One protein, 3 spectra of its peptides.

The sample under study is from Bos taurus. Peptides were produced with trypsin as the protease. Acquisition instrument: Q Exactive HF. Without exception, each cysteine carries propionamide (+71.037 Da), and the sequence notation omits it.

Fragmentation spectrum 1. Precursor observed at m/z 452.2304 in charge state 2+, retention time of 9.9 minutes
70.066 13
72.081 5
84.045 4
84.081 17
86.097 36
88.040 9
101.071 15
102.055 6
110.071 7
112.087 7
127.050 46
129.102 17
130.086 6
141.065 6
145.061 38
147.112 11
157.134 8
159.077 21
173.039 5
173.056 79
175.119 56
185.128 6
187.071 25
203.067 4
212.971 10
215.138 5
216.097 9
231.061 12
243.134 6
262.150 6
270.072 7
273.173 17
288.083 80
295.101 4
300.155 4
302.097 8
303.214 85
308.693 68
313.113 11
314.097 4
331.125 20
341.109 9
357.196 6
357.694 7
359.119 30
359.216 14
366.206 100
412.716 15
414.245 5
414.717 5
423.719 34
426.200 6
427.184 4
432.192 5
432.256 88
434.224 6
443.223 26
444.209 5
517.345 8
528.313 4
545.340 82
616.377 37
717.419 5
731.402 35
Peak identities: {"y1 +R": 175.119, "y2 +K": 303.214, "y3 +E": 432.256, "y4 +L": 545.340, "y4²⁺": 273.173, "y5 +A": 616.377, "y5²⁺": 308.693, "y6 +D": 731.402, "y6²⁺": 366.206, "y7²⁺ +D": 423.719, "b2 +GD": 173.056, "b3 +D": 288.083, "b4 +A": 359.119, "y3-H2O": 414.245, "y4-NH3": 528.313, "y6-H2O²⁺": 357.196, "y6-NH3²⁺": 357.694, "y7-H2O²⁺": 414.717, "b3-H2O": 270.072, "b4-H2O": 341.109, "a2": 145.061, "a4": 331.125, "precursor-H2O²⁺": 443.223, "internal-AL-CO": 157.134, "internal-DA-CO": 159.077, "internal-AL": 185.128, "internal-DA": 187.071, "internal-DD-CO": 203.067, "internal-LE-CO": 215.138, "internal-DD": 231.061, "internal-LE": 243.134, "internal-DAL": 300.155, "internal-DDA": 302.097, "imm E-H2O": 84.045, "imm K-NH3": 84.081, "imm L/I": 86.097, "imm D": 88.040, "imm E": 102.055, "imm R-NH3": 112.087}
Ranked matches:
1. GDDALEKR (confidence 0.99)

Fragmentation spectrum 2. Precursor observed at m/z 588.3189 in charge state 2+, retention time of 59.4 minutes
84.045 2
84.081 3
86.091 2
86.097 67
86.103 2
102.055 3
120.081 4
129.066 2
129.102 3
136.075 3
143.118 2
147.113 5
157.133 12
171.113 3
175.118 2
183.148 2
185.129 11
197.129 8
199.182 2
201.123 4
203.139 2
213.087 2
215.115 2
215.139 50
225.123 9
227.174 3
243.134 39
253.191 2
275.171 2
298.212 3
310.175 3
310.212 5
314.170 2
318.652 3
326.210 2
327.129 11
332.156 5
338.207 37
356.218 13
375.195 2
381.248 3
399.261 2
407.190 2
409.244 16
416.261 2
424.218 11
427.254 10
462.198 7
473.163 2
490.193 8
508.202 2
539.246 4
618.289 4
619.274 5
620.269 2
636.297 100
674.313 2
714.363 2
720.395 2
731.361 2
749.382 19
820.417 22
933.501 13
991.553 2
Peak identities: {"y1 +K": 147.113, "y2 +Y": 310.175, "y3 +N": 424.218, "y4 +D": 539.246, "y5 +P": 636.297, "y5²⁺": 318.652, "y6 +I": 749.382, "y6²⁺": 375.195, "y7 +A": 820.417, "y8 +L": 933.501, "b2 +EL": 243.134, "b3 +L": 356.218, "b4 +A": 427.254, "y1-H2O": 129.102, "y3-NH3": 407.190, "y5-H2O": 618.289, "y5-NH3": 619.274, "b2-H2O": 225.123, "b3-H2O": 338.207, "b4-H2O": 409.244, "a1": 102.055, "a2": 215.139, "a4": 399.261, "internal-LA-CO": 157.133, "internal-LA": 185.129, "internal-LL-CO": 199.182, "internal-PD": 213.087, "internal-LL": 227.174, "internal-LLA": 298.212, "internal-PDN": 327.129, "internal-PDNY": 490.193, "imm E-H2O": 84.045, "imm K-NH3": 84.081, "imm L/I": 86.097, "imm Y": 136.075}
Ranked matches:
1. ELLAIPDNYK (confidence 0.99)

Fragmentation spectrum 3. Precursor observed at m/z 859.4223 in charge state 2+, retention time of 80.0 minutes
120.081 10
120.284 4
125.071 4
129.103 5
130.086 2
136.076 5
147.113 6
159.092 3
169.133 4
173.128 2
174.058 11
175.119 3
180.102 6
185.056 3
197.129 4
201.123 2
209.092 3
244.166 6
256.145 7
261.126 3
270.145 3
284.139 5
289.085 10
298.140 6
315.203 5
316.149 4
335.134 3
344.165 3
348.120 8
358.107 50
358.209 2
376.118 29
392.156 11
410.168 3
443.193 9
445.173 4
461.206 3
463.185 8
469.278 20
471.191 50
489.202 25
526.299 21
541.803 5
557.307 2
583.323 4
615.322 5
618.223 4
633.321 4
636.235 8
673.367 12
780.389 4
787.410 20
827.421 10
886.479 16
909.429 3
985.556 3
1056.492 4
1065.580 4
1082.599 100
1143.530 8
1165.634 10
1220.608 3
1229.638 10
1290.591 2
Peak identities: {"y1 +K": 147.113, "y3 +PA": 315.203, "y5 +PG": 469.278, "y6 +G": 526.299, "y7 +F": 673.367, "y8 +N": 787.410, "y9 +V": 886.479, "y10 +V": 985.556, "y11 +P": 1082.599, "y11²⁺": 541.803, "y12 +M[+15.9949]": 1229.638, "y12²⁺": 615.322, "b1 +[+42.0106]-M": 174.058, "b2 +D": 289.085, "b3 +S": 376.118, "b4 +L": 489.202, "b5 +M[+15.9949]": 636.235, "y1-H2O": 129.103, "y1-NH3": 130.086, "y2-NH3": 201.123, "y11-NH3": 1065.580, "y12-CH4SO": 1165.634, "y12-CH4SO²⁺": 583.323, "b3-H2O": 358.107, "b4-H2O": 471.191, "b5-H2O": 618.223, "a3": 348.120, "a4": 461.206, "precursor-CH4SO²⁺": 827.421, "internal-PV-CO": 169.133, "internal-PV": 197.129, "internal-LM[+15.9949]": 261.126, "internal-DSL-H2O": 298.140, "internal-DSL": 316.149, "internal-M[+15.9949]PV": 344.165, "internal-DSLM[+15.9949]": 463.185, "internal-PVVNF": 557.307, "imm F": 120.081}
Ranked matches:
1. [+42.0106]-MDSLM[+15.9949]PVVNFGPGPAK (confidence 0.99)
Further peaks fit a co-eluting peptide: EPGSGFSFEFTEQQK/2 at m/z 859.38, with y5 633.321, y6 780.389, y7 909.429, y9 1143.530

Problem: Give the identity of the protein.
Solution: Phosphoserine aminotransferase (PSAT1, A0A3S5ZPF7).

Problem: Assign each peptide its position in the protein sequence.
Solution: MDSLMPVVNFGPGPAK (69-84), ELLAIPDNYK (130-139), GDDALEKR (380-387).

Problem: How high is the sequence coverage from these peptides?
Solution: 34 of 438 residues, which is 8%.